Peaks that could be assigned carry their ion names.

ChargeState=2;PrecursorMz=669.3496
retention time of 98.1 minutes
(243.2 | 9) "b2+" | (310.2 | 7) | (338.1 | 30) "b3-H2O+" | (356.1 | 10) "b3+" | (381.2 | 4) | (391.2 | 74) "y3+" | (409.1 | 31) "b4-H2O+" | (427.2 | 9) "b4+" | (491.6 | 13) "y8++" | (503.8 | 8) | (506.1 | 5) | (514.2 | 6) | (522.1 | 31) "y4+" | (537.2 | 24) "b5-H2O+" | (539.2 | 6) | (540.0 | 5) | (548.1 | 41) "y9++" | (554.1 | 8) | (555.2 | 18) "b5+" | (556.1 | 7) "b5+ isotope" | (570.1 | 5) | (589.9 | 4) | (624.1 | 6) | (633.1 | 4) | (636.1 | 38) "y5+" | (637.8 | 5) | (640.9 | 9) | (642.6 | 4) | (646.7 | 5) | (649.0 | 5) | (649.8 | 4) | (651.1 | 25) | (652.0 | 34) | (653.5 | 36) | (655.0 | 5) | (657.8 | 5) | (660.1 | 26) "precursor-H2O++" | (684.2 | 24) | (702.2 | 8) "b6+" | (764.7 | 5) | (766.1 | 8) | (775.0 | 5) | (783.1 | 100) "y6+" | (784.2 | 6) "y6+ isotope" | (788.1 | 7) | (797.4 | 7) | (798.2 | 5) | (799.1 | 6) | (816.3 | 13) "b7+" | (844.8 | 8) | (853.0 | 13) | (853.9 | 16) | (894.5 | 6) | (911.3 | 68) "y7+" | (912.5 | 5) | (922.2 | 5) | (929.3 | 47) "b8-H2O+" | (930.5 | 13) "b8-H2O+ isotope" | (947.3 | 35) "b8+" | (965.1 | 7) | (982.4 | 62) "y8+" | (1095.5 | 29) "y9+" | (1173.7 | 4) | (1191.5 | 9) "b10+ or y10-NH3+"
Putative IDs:
1) ELLAQFNMPFK (prob. 99%)
Modifications: none; Formula: C63H96N14O16S; Monoisotopic mass: 1336.6849 Da; Cleavages seen: 7 of 10; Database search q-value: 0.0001

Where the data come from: Digested with trypsin. Tandem mass spectra were obtained on Orbitrap Fusion Lumos by means of CID fragmentation. Fragments were measured at unit resolution, so match them within 0.5 m/z.